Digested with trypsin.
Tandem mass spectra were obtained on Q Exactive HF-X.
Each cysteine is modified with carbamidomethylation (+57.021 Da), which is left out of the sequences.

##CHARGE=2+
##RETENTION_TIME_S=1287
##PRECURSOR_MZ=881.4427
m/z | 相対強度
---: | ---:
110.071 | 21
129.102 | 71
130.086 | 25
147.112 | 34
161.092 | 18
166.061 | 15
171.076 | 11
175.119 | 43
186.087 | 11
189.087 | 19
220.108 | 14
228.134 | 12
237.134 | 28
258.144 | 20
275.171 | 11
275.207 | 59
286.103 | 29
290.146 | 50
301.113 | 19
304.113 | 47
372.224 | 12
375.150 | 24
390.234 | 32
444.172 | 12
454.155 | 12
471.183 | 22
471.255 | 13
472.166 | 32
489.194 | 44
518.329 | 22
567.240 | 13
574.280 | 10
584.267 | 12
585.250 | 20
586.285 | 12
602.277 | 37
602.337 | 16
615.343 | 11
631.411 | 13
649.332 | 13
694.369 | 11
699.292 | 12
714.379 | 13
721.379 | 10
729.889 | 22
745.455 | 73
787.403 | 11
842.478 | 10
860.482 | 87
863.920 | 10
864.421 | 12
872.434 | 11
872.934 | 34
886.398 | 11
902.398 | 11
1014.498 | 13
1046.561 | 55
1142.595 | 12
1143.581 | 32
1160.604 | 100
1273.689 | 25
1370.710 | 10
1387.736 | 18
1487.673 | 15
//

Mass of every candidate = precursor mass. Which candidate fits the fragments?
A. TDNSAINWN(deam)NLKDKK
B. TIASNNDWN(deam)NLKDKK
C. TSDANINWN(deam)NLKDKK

C, i.e. TSDANINWN(deam)NLKDKK.

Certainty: good
Peak assignments: 129.102 is y1-H2O, 130.086 is y1-NH3, 147.112 is y1, 161.092 is a2, 171.076 is b2-H2O, 186.087 is internal AN, 189.087 is b2, 228.134 is internal NI, 275.207 is y2, 286.103 is b3-H2O, 301.113 is internal DAN, 304.113 is b3, 372.224 is y3-H2O, 375.150 is b4, 390.234 is y3, 471.183 is b5-H2O, 471.255 is internal N(deam)NLK, 472.166 is b5-NH3, 489.194 is b5, 518.329 is y4, 574.280 is a6, 584.267 is b6-H2O, 585.250 is b6-NH3, 602.277 is b6, 631.411 is y5, 694.369 is y11++, 699.292 is b7-NH3, 721.379 is y12-NH3++, 729.889 is y12++, 745.455 is y6, 787.403 is y13++, 842.478 is y7-H2O, 860.482 is y7, 872.434 is precursor-H2O++, 872.934 is precursor-NH3++, 902.398 is b8, 1046.561 is y8, 1142.595 is y9-H2O, 1143.581 is y9-NH3, 1160.604 is y9, 1273.689 is y10, 1370.710 is y11-NH3, 1387.736 is y11, 1487.673 is b13